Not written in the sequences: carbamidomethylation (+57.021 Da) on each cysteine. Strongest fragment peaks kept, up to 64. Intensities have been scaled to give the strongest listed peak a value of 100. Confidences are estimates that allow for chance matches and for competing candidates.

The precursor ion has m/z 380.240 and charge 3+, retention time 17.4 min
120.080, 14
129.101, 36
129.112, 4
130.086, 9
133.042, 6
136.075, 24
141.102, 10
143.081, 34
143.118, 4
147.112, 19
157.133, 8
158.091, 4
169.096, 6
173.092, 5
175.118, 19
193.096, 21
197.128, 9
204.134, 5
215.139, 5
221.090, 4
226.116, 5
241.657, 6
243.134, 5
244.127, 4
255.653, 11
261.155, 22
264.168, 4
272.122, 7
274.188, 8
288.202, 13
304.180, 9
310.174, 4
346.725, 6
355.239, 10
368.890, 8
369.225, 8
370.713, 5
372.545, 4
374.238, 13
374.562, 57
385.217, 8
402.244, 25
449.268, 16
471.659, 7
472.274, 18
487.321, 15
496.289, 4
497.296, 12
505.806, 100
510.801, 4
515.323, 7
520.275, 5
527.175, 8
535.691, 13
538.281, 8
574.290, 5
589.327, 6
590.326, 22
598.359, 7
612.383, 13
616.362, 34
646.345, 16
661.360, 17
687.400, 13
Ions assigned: 175.118 [y1]; 274.188 [y2]; 402.244 [y3]; 515.323 [y4]; 612.383 [y5]; 449.268 [y7^2]; 505.806 [y8^2]; 264.168 [b4^2]; 158.091 [y1-NH3]; 385.217 [y3-NH3]; 497.296 [y8-NH3^2]; 255.653 [b4-NH3^2]; 304.180 [b5-NH3^2]; 374.238 [p-H2O^3]; 374.562 [p-NH3^3]; 496.289 [internal LREP]; 129.112 [imm(R)]
Candidates, best first:
  KLREPLQVR | 99%
Calculated mass: 1137.6982 Da
Explained intensity: 37%
Source protein: Mitotic checkpoint protein bub-3 (bub-3, Q9XWH0)
Position in protein: 181-189
Species: Caenorhabditis elegans
Residues the ladder does not order: R3-E4

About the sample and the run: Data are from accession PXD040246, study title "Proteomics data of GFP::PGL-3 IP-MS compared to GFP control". The sample comes from Caenorhabditis elegans. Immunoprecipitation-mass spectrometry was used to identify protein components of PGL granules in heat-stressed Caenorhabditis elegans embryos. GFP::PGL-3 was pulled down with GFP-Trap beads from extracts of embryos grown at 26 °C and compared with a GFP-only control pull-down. The sample: material: embryos; treatment: heat stress (26 °C); extract: GFP-Trap immunoprecipitation. Digestion protease: trypsin. Acquired on Orbitrap Exploris 480 with HCD.